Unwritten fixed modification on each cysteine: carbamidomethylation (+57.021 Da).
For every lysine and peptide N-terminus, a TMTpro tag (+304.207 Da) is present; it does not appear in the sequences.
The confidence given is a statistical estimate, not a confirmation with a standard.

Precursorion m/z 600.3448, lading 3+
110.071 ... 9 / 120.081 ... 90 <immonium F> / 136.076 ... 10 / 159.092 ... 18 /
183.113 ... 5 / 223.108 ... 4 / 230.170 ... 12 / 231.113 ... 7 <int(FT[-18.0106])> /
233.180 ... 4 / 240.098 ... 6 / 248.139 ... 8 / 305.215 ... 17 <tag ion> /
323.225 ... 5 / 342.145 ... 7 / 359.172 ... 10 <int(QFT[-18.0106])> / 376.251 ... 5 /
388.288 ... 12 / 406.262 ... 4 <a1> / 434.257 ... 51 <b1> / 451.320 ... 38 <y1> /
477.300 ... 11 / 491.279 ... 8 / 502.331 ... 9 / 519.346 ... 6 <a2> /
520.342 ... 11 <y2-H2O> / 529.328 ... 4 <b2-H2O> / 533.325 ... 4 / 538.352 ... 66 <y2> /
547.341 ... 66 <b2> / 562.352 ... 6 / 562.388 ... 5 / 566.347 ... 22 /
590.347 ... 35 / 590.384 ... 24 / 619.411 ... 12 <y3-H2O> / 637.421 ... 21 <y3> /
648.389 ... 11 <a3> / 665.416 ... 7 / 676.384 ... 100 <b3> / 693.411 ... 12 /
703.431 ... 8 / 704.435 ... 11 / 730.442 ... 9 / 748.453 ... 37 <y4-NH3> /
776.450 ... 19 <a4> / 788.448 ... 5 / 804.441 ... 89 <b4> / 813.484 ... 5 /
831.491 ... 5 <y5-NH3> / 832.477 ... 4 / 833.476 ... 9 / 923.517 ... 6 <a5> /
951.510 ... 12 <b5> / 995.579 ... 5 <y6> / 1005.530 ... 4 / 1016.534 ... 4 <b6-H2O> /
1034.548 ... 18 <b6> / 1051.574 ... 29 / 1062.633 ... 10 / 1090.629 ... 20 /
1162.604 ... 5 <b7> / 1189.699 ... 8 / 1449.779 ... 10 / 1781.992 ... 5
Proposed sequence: ELEQFT[-18.0106]QVSK (90%)
Elemental formula: C69[13C]14H133N15[15N]4O24
Error: +0.2 ppm
Share of listed intensity explained: 65%
Bond coverage: 9 of 9
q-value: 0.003
Protein: NADH dehydrogenase [ubiquinone] 1 beta subcomplex subunit 10 (Ndufb10, A6HCX0)
Location: 128-137

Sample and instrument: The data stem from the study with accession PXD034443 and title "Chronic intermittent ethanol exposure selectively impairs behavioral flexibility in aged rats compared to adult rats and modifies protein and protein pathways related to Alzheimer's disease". The sample material stems from Rattus norvegicus. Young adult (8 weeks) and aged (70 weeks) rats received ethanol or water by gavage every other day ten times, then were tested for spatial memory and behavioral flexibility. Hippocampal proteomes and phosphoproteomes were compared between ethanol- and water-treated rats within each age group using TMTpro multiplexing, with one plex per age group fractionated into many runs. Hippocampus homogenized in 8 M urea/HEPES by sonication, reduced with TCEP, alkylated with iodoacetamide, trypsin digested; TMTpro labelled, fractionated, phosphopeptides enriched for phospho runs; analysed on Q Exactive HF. The proteins had been digested by trypsin. What were the spectra measured on? Q Exactive HF.